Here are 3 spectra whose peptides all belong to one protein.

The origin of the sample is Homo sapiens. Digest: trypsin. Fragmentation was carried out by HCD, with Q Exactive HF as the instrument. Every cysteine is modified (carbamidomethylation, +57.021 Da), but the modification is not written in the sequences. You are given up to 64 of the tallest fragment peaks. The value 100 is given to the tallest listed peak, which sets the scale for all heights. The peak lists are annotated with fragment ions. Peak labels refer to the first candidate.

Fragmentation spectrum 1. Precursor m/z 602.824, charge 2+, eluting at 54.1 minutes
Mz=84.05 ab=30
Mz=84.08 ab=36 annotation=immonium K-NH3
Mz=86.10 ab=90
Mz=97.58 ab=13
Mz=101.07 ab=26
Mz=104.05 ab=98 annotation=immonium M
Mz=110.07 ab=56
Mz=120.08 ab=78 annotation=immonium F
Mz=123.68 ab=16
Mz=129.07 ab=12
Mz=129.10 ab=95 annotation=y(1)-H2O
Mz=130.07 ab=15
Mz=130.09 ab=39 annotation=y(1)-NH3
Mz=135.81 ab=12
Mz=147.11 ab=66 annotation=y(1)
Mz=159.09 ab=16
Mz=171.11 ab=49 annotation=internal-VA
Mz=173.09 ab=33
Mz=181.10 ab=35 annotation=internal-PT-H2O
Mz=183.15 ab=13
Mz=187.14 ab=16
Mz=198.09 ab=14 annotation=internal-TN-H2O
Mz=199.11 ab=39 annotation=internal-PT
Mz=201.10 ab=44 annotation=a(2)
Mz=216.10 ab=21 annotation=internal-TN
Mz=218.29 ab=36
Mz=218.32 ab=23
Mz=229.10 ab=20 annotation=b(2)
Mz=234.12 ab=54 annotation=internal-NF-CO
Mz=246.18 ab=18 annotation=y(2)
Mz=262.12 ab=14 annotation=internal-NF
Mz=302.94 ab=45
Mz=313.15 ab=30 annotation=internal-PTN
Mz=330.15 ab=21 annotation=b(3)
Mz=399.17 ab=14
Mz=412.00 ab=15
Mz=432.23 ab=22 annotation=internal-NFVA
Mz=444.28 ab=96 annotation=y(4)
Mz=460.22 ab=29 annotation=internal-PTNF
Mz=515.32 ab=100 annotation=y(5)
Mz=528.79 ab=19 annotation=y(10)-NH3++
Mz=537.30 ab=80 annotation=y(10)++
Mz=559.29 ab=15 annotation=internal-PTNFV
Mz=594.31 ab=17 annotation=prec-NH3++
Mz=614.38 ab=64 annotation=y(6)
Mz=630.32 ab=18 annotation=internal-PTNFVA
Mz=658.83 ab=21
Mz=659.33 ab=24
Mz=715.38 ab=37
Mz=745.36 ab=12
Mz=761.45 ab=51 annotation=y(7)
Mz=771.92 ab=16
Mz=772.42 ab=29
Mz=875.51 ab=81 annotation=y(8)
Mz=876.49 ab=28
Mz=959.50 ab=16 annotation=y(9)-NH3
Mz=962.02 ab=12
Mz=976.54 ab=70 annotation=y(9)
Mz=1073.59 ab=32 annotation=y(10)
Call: MPTNFVAPTVK (prob. 99%)

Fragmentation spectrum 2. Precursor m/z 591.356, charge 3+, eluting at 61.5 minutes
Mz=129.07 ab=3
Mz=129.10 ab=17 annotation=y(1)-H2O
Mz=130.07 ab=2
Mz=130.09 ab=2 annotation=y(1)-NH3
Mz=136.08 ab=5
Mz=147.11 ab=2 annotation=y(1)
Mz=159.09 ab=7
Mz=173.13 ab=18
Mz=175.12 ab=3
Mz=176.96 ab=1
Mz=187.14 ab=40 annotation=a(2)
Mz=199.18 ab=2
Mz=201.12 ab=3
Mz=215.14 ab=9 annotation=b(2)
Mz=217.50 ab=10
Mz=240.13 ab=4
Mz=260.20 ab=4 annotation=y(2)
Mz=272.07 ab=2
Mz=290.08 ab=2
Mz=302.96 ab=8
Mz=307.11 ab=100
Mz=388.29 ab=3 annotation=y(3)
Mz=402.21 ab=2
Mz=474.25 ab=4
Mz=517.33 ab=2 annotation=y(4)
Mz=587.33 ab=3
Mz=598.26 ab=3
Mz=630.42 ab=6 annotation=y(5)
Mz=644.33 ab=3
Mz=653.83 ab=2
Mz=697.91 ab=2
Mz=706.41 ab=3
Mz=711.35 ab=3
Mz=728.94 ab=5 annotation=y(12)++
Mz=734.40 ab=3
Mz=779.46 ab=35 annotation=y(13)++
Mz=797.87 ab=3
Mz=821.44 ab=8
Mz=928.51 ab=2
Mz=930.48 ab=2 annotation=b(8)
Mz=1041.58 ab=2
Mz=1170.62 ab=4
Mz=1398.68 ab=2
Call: TLTTLREDLVLEKLK (prob. 99%)

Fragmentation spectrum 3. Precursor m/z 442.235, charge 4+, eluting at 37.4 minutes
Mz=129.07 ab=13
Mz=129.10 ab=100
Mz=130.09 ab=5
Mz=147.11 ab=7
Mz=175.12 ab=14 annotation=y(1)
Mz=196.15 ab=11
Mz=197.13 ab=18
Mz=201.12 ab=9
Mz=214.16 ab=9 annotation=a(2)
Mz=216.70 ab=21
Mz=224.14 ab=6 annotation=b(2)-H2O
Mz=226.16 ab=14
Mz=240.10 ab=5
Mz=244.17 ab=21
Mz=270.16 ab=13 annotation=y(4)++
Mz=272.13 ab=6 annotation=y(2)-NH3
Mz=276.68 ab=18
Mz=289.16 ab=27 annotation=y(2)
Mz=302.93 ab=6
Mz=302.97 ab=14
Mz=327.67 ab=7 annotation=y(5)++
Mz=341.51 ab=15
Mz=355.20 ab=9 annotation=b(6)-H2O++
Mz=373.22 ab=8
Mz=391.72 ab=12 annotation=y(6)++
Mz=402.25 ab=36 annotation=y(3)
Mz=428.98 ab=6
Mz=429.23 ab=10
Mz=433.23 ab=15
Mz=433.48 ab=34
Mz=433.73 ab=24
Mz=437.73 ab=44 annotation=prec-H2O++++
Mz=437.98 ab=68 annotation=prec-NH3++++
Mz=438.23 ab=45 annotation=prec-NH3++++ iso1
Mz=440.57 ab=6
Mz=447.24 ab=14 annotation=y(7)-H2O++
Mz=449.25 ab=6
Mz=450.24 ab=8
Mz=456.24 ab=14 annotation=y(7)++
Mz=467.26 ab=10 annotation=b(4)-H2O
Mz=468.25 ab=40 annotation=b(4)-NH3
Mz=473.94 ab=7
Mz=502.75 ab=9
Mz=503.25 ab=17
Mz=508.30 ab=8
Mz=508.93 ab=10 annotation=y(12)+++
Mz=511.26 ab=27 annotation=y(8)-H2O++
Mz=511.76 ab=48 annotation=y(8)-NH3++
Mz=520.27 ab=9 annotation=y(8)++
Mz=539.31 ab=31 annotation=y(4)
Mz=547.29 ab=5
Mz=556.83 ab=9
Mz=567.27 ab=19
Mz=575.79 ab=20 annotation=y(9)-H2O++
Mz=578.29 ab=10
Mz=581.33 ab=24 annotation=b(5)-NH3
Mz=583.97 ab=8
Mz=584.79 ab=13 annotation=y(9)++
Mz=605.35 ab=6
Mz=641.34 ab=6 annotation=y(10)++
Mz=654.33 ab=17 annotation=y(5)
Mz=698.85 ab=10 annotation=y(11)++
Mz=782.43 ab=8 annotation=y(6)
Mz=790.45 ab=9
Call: QIKDLEQEKDHLNR (prob. 99%)

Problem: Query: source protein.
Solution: Protein Daple (CCDC88C, Q9P219).